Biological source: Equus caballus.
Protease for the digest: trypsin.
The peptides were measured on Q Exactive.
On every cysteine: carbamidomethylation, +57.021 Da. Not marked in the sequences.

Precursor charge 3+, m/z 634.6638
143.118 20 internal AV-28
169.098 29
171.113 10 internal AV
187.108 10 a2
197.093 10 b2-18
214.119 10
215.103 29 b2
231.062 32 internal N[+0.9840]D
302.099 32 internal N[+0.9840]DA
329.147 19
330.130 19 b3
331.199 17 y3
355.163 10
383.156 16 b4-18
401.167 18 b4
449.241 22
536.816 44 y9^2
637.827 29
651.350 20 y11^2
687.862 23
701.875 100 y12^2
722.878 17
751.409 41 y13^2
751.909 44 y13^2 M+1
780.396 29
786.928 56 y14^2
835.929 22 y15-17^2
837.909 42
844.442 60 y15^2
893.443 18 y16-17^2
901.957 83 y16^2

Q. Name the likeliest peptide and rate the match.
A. VN[+0.9840]DAVTNDRVQTTRPSK
ID confidence: confident, 99%